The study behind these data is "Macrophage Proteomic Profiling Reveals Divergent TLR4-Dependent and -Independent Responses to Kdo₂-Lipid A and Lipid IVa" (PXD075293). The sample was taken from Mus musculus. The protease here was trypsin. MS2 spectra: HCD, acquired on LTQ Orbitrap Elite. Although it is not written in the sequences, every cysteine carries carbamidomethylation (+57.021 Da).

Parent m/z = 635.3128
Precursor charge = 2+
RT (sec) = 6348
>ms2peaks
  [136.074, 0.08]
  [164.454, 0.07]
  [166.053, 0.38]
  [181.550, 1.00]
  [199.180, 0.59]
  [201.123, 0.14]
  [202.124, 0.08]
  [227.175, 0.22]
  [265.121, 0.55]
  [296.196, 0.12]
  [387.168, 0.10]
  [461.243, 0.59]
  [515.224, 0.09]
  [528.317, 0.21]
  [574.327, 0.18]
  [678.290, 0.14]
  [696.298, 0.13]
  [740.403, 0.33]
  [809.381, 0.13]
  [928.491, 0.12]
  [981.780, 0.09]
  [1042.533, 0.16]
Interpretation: EFQQYLPVVM[+15.9949]
Reliability: 90%
Modifications: oxidation on M10; Formula: C59H88N12O17S; Monoisotopic mass: 1268.6111 Da; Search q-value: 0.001; Protein: Importin-5 (Ipo5, Q8BKC5); Neutral mass: 1268.611 Da; Cleavage: one end was not made by the enzyme; Order not shown by the fragments: E1-Y5, P7-V8
Peak labels: 136.074 is immonium Y | 166.053 is y1+ | 201.123 is y2-CH4SO+ | 265.121 is y2+ | 296.196 is int(PVV) | 387.168 is b3-H2O+ | 461.243 is y4+ | 515.224 is b4-H2O+ | 574.327 is y5+ | 678.290 is b5-H2O+ | 696.298 is b5+ | 809.381 is b6+